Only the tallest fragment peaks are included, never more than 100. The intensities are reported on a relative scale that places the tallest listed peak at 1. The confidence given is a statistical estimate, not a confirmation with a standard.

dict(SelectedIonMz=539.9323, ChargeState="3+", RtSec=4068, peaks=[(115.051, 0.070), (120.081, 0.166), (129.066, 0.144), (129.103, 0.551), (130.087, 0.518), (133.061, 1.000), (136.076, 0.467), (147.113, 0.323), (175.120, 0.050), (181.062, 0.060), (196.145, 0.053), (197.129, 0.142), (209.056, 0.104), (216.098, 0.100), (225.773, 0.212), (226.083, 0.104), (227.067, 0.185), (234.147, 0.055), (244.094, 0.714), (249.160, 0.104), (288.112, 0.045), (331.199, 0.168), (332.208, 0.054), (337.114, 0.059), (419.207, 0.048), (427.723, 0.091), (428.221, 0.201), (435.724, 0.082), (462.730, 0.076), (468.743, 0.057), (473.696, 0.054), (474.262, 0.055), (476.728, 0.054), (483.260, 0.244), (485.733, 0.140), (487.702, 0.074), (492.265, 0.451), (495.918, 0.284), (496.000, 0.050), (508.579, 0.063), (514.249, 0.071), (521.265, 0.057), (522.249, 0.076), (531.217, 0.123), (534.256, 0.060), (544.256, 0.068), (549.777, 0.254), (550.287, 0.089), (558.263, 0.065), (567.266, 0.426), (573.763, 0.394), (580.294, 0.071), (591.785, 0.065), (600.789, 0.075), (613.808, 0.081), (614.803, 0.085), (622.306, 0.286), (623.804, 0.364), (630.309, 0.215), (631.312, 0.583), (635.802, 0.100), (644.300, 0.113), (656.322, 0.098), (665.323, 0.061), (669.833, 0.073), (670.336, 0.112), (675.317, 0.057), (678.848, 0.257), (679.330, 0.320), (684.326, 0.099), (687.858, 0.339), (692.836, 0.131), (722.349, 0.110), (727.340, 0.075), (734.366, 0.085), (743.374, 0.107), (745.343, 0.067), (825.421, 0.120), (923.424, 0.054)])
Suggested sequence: no confident match
Precursor neutral mass: 1616.775 Da

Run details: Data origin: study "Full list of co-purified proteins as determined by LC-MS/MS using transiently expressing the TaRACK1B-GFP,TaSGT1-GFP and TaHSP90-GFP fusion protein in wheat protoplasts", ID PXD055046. The sample is from Triticum aestivum. Conditions of this sample: material: protoplasts; genotype: transient expression of TaSGT1-GFP; treatment: bait TaSGT1-GFP; time: 16 h after transfection; extract: immunoprecipitation eluate. The proteins were cleaved with trypsin. Note that fragmentation was by HCD.